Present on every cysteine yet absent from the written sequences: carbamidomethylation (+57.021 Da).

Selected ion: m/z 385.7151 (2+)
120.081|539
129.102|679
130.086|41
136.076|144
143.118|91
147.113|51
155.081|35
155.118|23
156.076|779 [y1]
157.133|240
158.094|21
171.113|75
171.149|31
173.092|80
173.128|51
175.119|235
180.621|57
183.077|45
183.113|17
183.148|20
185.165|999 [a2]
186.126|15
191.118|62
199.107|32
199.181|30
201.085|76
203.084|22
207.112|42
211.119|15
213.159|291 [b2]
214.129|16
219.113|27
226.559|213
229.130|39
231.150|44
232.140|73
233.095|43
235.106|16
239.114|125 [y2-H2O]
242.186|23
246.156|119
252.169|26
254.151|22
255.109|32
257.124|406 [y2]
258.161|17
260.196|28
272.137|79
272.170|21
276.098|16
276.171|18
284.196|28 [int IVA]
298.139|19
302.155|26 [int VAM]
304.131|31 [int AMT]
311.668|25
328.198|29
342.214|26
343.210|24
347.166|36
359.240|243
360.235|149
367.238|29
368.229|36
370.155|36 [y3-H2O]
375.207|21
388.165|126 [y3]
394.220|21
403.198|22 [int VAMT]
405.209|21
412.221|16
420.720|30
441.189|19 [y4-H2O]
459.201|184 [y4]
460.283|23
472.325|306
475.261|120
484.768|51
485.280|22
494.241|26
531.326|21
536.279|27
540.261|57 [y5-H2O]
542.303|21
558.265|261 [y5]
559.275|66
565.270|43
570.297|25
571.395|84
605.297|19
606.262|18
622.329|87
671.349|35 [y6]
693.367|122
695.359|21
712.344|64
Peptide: VIVAMTH (very high, 99%)
Theoretical neutral mass: 769.4156 Da | Bond coverage: 6 of 6 | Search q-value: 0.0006 | Protein match: 3-oxoacid CoA-transferase, B subunit (Ferpe_0537, H9UAY2) | Position in protein: 140-146 | Protein's organism: Fervidobacterium pennivorans | Neutral mass: 769.416 Da | Residues whose order the peaks leave open: none

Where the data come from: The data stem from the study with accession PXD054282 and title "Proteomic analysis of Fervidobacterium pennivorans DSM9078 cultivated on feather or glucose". Species: Fervidobacterium pennivorans DSM 9078. The peptides result from digestion with trypsin. Acquisition was done on Orbitrap Exploris 480.